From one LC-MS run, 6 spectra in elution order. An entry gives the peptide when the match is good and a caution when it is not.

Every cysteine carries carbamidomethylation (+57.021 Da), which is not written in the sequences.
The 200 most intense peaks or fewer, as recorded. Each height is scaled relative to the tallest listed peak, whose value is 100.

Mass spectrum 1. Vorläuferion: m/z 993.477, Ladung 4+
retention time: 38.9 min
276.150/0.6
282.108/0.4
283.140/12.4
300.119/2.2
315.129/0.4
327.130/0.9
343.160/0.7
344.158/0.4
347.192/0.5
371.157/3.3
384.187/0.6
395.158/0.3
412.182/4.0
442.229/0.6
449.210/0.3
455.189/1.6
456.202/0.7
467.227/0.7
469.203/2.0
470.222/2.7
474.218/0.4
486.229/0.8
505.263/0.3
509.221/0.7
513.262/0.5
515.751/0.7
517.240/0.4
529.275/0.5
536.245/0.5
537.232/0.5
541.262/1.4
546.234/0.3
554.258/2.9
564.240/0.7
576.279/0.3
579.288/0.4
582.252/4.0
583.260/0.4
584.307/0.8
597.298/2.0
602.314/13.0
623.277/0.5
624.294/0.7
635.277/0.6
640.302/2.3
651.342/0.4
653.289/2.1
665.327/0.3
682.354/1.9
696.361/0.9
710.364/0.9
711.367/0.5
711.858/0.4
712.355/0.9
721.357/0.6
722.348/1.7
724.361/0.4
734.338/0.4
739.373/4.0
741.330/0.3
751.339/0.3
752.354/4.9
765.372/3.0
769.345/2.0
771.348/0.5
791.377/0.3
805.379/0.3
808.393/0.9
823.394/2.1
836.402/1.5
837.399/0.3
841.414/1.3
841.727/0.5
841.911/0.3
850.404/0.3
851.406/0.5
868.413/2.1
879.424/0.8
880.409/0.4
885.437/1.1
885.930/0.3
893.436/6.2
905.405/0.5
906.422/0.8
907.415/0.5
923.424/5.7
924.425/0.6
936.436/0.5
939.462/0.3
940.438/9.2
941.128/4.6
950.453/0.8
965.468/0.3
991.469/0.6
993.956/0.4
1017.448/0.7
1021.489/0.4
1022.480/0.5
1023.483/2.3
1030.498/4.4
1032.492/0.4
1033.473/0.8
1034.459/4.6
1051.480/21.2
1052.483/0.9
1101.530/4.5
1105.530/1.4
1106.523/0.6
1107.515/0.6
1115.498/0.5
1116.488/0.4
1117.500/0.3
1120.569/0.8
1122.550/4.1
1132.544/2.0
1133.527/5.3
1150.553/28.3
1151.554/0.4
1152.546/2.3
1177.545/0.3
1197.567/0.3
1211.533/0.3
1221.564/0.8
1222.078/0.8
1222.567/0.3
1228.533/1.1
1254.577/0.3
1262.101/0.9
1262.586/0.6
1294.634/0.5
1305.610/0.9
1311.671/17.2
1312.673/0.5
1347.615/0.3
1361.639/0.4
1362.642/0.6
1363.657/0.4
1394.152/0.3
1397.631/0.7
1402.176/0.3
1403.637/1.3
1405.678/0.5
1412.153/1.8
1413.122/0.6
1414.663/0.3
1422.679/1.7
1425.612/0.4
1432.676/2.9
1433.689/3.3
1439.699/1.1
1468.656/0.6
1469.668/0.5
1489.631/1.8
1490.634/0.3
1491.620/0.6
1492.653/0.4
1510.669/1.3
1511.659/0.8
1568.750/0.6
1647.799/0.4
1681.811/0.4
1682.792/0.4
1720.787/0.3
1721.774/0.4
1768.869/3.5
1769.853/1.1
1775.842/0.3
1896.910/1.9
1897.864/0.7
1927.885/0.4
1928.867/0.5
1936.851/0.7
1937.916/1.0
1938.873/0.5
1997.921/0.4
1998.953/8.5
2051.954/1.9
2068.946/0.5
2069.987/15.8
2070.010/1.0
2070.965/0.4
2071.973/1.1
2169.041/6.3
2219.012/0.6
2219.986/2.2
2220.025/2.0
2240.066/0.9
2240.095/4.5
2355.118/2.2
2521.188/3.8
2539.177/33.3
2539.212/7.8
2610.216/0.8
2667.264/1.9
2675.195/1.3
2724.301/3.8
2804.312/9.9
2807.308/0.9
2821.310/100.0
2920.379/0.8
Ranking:
#1 (+26.02)-AGQEGKPNDQVPGGAPSDAVATESNQQPIAHGAYPGTAEK: high
Theoretical neutral mass: 3969.8729 Da; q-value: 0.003; Precursor neutral mass: 3969.879 Da
Fragment matches:
- y(3), 347.192
- y(5), 505.263
- y(6), 602.314
- y(7), 765.372
- y(8), 836.402
- y(9), 893.436
- y(10), 1030.498
- y(10)^2+, 515.751
- y(11), 1101.530
- y(13), 1311.671
- y(16), 1681.811
- y(16)^2+, 841.414
- y(17), 1768.869
- y(19), 1998.953
- y(20), 2069.987
- y(21), 2169.041
- y(22), 2240.095
- y(22)^2+, 1120.569
- y(23), 2355.118
- y(24)^2+, 1221.564
- y(25), 2539.212
- y(26), 2610.216
- y(26)^2+, 1305.610
- y(27), 2667.264
- y(28), 2724.301
- y(28)^2+, 1362.642
- y(29), 2821.310
- y(29)^3+, 941.128
- y(30), 2920.379
- b(3), 283.140
- b(4), 412.182
- b(5), 469.203
- b(6), 597.298
- b(8), 808.393
- b(9), 923.424
- b(10), 1051.480
- b(11), 1150.553
- b(12)^2+, 624.294
- b(14), 1361.639
- b(15), 1432.676
- y(6)-H2O, 584.307
- y(13)-NH3, 1294.634
- y(14)-NH3, 1422.679
- y(14)-NH3^2+, 711.858
- y(18)-H2O^2+, 940.438
- y(19)-NH3^2+, 991.469
- y(20)-H2O, 2051.954
- y(25)-H2O, 2521.188
- y(29)-NH3, 2804.312
- y(29)-H2O^2+, 1402.176
- b(4)-NH3, 395.158
- b(6)-H2O, 579.288
- b(8)-NH3, 791.377
- b(9)-H2O, 905.405
- b(10)-H2O, 1033.473
- b(10)-NH3, 1034.459
- b(10)-H2O^2+, 517.240
- b(11)-H2O, 1132.544
- b(11)-NH3, 1133.527
- b(15)-H2O, 1414.663
- a(4), 384.187
- a(10), 1023.483
- a(11), 1122.550
- internal-PSD-H2O, 282.108
- internal-PSD, 300.119
- internal-GQE, 315.129
- internal-PND, 327.130
- internal-DQV, 343.160
- internal-APSD, 371.157
- internal-PNDQ, 455.189
- internal-PGGAPS, 467.227
- internal-PSDAV, 470.222
- internal-PSDAVA, 541.262
- internal-PNDQV, 554.258
- y(8) isotope, 837.399
- y(16)^2+ isotope, 841.911
- b(9) isotope, 924.425
- b(10) isotope, 1052.483
- b(11) isotope, 1151.554
- y(13) isotope, 1312.673
- b(15) isotope, 1433.689

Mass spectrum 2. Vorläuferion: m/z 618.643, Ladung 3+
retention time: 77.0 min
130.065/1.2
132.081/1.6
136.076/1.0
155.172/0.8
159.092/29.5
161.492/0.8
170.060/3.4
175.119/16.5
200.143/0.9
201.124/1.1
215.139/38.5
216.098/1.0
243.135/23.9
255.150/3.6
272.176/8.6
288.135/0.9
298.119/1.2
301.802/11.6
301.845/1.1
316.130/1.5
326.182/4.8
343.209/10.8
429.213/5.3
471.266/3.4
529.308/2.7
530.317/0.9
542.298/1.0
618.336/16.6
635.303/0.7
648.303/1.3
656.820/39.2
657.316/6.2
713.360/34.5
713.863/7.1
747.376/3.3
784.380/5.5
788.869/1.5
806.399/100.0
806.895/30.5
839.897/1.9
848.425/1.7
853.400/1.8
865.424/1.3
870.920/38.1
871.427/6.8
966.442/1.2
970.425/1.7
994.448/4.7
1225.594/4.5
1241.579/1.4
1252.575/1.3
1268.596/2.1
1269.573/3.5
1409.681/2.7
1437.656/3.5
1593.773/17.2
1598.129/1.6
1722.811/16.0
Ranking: no confident match
Precursor neutral mass: 1852.907 Da

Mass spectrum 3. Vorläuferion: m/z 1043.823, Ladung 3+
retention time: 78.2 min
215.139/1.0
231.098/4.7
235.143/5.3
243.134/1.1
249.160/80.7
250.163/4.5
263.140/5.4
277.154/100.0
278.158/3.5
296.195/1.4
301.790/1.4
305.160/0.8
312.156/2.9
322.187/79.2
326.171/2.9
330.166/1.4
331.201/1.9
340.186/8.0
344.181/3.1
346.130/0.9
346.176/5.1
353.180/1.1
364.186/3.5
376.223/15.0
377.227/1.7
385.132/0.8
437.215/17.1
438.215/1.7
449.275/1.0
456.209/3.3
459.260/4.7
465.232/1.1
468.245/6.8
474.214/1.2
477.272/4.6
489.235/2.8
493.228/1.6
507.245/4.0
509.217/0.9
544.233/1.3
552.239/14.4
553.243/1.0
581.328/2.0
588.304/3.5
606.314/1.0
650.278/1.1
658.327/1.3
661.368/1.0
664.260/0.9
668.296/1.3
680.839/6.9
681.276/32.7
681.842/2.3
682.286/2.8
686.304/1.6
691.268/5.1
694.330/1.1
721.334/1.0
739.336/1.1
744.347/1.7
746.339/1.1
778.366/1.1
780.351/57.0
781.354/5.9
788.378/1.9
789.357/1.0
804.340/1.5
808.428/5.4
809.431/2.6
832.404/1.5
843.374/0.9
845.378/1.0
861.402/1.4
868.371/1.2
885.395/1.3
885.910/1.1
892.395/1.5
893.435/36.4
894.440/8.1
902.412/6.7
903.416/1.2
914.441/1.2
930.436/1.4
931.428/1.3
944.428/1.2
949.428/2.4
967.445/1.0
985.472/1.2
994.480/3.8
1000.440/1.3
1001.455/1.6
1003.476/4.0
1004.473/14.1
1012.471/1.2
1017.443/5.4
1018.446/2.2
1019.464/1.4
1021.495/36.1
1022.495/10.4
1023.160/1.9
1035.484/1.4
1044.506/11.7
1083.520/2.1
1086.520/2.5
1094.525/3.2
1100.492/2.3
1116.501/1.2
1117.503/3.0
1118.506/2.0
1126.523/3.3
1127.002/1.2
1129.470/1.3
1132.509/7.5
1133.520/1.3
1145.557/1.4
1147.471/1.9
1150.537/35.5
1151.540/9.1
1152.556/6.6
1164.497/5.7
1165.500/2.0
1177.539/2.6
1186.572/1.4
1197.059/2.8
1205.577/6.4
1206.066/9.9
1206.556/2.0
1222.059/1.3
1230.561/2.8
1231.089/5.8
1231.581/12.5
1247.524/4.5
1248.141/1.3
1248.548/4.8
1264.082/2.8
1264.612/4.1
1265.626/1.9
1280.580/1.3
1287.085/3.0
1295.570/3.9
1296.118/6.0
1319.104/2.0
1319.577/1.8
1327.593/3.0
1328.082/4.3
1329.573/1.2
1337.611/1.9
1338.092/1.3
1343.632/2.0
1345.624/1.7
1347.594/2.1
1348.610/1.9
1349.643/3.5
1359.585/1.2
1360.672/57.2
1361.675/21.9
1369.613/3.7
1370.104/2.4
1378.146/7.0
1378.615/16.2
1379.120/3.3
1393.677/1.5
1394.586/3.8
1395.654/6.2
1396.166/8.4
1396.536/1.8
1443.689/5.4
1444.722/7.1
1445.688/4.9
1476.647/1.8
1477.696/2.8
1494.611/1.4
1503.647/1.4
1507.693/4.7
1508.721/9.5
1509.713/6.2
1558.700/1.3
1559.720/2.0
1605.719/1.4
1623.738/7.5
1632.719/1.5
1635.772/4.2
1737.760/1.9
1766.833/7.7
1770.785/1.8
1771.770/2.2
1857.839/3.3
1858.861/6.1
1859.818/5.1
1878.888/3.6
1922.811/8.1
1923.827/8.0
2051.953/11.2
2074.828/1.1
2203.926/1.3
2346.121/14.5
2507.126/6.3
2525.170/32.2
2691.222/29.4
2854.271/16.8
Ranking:
#1 IYVTENGTSLKGEN(+0.98)DM(+15.99)PLEQIVEDDFR: high
Theoretical neutral mass: 3128.4496 Da; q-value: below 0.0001; Precursor neutral mass: 3128.447 Da
Fragment matches:
- y(2), 322.187
- y(3), 437.215
- y(4), 552.239
- y(5), 681.276
- y(6), 780.351
- y(7), 893.435
- y(8), 1021.495
- y(9), 1150.537
- y(11), 1360.672
- y(11)^2+, 680.839
- y(14), 1737.760
- y(19)^2+, 1126.523
- b(2), 277.154
- b(3), 376.223
- b(4), 477.272
- b(5), 606.314
- b(16)^2+, 885.395
- y(2)-NH3, 305.160
- y(5)-NH3, 664.260
- y(8)-H2O, 1003.476
- y(8)-NH3, 1004.473
- y(16)-CH4SO, 1859.818
- y(19)-CH4SO^2+, 1094.525
- y(21)-CH4SO, 2346.121
- y(22)-NH3, 2507.126
- b(4)-H2O, 459.260
- b(5)-H2O, 588.304
- b(8)-NH3, 861.402
- b(15)-NH3, 1605.719
- a(2), 249.160
- a(4), 449.275
- p-CH4SO^3+, 1022.495
- internal-LE-CO, 215.139
- internal-TE, 231.098
- internal-YV-CO, 235.143
- internal-LE, 243.134
- internal-YV, 263.140
- internal-VTE-H2O, 312.156
- internal-VTE, 330.166
- internal-PLE, 340.186
- internal-YVT-H2O, 346.176
- internal-YVT, 364.186
- internal-PLEQ, 468.245
- internal-YVTE, 493.228
- internal-PLEQI, 581.328
- a(2) isotope, 250.163
- b(2) isotope, 278.158
- b(3) isotope, 377.227
- y(3) isotope, 438.215
- y(4) isotope, 553.243
- y(5) isotope, 682.286
- y(6) isotope, 781.354
- y(7) isotope, 894.440
- y(9) isotope, 1151.540
- y(11) isotope, 1361.675

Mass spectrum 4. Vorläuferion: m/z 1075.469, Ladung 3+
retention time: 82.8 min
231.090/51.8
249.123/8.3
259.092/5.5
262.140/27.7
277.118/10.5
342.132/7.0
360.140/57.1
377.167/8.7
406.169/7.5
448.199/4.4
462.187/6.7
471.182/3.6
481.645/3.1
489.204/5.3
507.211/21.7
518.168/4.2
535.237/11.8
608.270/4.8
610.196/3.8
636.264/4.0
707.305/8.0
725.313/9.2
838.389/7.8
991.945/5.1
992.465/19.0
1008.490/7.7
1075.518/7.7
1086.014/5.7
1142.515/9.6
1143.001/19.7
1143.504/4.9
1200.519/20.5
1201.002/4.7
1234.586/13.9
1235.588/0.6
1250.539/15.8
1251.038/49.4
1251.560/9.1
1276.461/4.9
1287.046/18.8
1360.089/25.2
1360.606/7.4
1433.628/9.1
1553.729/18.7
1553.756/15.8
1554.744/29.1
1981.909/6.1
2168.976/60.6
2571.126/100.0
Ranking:
#1 TEEFFATDDGEGAWDYRPEGILW(+3.99)SADDK: high
Theoretical neutral mass: 3223.3894 Da; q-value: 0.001; Precursor neutral mass: 3223.385 Da
Fragment matches:
- y(2), 262.140
- y(3), 377.167
- y(4), 448.199
- y(5), 535.237
- y(7), 838.389
- y(9), 1008.490
- y(11), 1234.586
- y(13), 1553.756
- y(17)^2+, 991.945
- y(19), 2168.976
- y(20)^2+, 1142.515
- y(23), 2571.126
- b(3), 360.140
- b(4), 507.211
- b(6), 725.313
- b(22)^2+, 1250.539
- b(3)-H2O, 342.132
- b(4)-H2O, 489.204
- b(5)-H2O, 636.264
- b(6)-H2O, 707.305
- internal-EF-CO, 249.123
- internal-EE, 259.092
- internal-EF, 277.118
- y(11) isotope, 1235.588

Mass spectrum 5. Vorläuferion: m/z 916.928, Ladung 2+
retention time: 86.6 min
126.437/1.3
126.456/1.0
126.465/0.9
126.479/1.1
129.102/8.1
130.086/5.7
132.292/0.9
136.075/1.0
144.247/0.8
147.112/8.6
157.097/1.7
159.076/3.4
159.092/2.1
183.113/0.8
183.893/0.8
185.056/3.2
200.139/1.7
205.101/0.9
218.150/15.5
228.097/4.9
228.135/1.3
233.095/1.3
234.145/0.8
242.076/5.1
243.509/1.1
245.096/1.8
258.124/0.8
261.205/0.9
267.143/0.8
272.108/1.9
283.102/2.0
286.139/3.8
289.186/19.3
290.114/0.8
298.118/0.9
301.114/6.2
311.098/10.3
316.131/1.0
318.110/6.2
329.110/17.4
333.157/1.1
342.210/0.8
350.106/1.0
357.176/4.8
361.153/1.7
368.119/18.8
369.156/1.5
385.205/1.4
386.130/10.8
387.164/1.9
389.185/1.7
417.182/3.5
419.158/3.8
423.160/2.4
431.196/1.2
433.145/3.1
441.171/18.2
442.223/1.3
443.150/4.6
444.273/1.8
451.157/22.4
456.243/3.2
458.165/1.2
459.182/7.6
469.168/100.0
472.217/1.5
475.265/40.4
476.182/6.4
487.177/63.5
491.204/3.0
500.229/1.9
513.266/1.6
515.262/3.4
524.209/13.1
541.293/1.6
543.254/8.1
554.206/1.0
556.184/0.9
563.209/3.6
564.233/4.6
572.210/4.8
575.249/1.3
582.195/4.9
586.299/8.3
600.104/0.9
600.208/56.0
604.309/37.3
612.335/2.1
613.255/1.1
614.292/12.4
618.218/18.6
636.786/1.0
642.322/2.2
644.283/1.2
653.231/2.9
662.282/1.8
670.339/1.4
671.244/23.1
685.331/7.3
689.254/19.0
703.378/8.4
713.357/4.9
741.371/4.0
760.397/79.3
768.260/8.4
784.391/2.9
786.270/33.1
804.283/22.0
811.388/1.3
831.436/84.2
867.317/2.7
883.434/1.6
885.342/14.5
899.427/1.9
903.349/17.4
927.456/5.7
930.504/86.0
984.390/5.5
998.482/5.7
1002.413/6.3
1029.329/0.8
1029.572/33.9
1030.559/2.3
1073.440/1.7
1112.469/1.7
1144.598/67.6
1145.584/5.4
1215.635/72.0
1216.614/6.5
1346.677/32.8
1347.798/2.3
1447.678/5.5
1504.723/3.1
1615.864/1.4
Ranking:
#1 SN(-17.03)GSGTMADVVAGVEWAAK: moderate
Precursor neutral mass: 1831.841 Da
Fragment matches:
- y(1), 147.112
- y(2), 218.150
- y(3), 289.186
- y(4), 475.265
- y(5), 604.309
- y(6), 703.378
- y(7), 760.397
- y(8), 831.436
- y(9), 930.504
- y(10), 1029.572
- y(11), 1144.598
- y(12), 1215.635
- y(13), 1346.677
- b(2), 185.056
- b(3), 242.076
- b(4), 329.110
- b(5), 386.130
- b(6), 487.177
- b(7), 618.218
- b(8), 689.254
- b(9), 804.283
- b(10), 903.349
- b(11), 1002.413
- y(1)-H2O, 129.102
- y(1)-NH3, 130.086
- y(2)-H2O, 200.139
- y(5)-H2O, 586.299
- b(4)-H2O, 311.098
- b(5)-H2O, 368.119
- b(6)-H2O, 469.168
- b(7)-H2O, 600.208
- b(8)-H2O, 671.244
- b(9)-H2O, 786.270
- b(10)-H2O, 885.342
- b(13)-H2O, 1112.469
- a(4), 301.114
- a(6), 459.182
- internal-GV, 157.097
- internal-GT, 159.076
- internal-TM-CO, 205.101
- internal-VAG, 228.135
- internal-TM, 233.095
- internal-WA, 258.124
- internal-GTM-H2O, 272.108
- internal-ADV, 286.139
- internal-GTM, 290.114
- internal-EW-H2O, 298.118
- internal-EW, 316.131
- internal-MAD, 318.110
- internal-AGVE, 357.176
- internal-GTMA, 361.153
- internal-EWA-H2O, 369.156
- internal-ADVV, 385.205
- internal-EWA, 387.164
- internal-MADV, 417.182
- internal-TMAD, 419.158
- internal-GVEW, 472.217
- imm(W), 159.092

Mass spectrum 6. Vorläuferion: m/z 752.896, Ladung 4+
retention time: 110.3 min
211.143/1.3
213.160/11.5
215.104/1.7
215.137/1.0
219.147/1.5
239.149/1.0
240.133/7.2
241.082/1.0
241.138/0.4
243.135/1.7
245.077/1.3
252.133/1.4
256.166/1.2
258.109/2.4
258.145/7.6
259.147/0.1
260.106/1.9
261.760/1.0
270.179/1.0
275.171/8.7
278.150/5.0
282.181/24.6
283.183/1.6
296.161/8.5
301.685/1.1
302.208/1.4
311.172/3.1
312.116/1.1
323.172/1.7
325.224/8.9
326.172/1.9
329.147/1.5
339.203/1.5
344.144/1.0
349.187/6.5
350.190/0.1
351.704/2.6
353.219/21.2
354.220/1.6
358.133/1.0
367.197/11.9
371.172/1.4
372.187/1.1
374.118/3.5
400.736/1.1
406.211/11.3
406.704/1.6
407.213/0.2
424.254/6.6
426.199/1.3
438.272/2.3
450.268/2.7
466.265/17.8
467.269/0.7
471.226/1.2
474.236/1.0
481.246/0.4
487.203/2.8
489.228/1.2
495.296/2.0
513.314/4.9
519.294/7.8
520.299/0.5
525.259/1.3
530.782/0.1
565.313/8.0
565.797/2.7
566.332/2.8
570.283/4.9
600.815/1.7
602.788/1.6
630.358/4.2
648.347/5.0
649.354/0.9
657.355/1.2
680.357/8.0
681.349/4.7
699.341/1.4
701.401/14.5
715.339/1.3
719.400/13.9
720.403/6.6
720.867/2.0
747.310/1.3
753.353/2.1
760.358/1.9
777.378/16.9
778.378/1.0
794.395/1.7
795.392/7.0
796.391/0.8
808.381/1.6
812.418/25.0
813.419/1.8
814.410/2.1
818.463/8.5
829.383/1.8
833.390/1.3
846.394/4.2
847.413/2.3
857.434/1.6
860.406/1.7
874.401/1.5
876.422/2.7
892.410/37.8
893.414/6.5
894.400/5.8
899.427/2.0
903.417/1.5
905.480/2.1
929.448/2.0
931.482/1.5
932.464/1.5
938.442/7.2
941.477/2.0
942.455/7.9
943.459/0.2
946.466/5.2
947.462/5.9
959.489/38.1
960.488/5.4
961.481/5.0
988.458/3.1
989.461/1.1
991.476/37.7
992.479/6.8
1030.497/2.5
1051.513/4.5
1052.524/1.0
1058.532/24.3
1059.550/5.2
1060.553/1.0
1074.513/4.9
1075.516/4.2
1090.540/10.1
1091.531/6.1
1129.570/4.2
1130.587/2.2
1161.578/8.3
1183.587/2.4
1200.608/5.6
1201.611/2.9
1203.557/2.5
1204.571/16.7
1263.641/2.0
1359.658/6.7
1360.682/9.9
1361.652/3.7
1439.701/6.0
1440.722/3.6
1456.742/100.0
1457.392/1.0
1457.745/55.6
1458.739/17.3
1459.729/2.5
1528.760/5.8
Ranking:
#1 LVGN(+0.98)NALEFVAAPALAPPTAVVDEELMQK: low
#2 LVGNN(+0.98)ALEFVAAPALAPPTAVVDEELMQK: low
Positional isomers that this scan does not fully resolve.
Precursor neutral mass: 3007.555 Da
Fragment matches (best match):
- y(2), 275.171
- y(3), 406.211
- y(4), 519.294
- y(5), 648.347
- y(6), 777.378
- y(7), 892.410
- y(8), 991.476
- y(9), 1090.540
- y(10), 1161.578
- y(12), 1359.658
- y(12)^2+, 680.357
- y(13), 1456.742
- b(2), 213.160
- b(3), 270.179
- b(6), 570.283
- b(8), 812.418
- b(9), 959.489
- b(10), 1058.532
- b(11), 1129.570
- b(12), 1200.608
- y(2)-NH3, 258.145
- y(6)-NH3, 760.358
- y(7)-H2O, 874.401
- y(13)-NH3, 1439.701
- y(18)-H2O^2+, 931.482
- b(4)-H2O, 367.197
- b(5)-H2O, 481.246
- b(8)-H2O, 794.395
- b(8)-NH3, 795.392
- b(9)-H2O, 941.477
- b(9)-NH3, 942.455
- b(12)-NH3, 1183.587
- internal-VD, 215.104
- internal-LE-CO, 215.137
- internal-AAP, 240.133
- internal-LE, 243.135
- internal-DE, 245.077
- internal-ALA, 256.166
- internal-MQ, 260.106
- internal-PPT-H2O, 278.150
- internal-PAL, 282.181
- internal-PPT, 296.161
- internal-AAPA, 311.172
- internal-VAAP, 339.203
- internal-VDE, 344.144
- internal-APAL, 353.219
- internal-GN(+0.98)NA, 358.133
- internal-DEE, 374.118
- internal-PALAP, 450.268
- internal-PPTAV, 466.265
- internal-DEEL, 487.203
- internal-AAP isotope, 241.138
- y(2)-NH3 isotope, 259.147
- internal-PAL isotope, 283.183
- internal-APAL isotope, 354.220
- y(3) isotope, 407.213
- internal-PPTAV isotope, 467.269
- y(4) isotope, 520.299
- y(5) isotope, 649.354
- y(6) isotope, 778.378
- b(8)-NH3 isotope, 796.391
- b(8) isotope, 813.419
- y(7) isotope, 893.414
- b(9)-NH3 isotope, 943.459
- b(9) isotope, 960.488
- y(8) isotope, 992.479
- b(12) isotope, 1201.611
- y(13) isotope, 1457.745
- y(13) 2nd isotope, 1458.739

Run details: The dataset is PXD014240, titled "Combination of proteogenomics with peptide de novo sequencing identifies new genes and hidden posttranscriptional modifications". The biological source of the sample is Sordaria macrospora. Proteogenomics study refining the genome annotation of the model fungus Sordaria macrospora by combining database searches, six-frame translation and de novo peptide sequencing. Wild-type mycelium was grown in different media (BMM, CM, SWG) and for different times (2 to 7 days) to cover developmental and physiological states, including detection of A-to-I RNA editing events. The sample: strain: R19027 (wild type); genotype: wild type; genome: PRJNA391581; material: mycelium; time: 7 days; medium: BMM liquid medium; method: trypsin digestion, pH 8. The protease used was trypsin.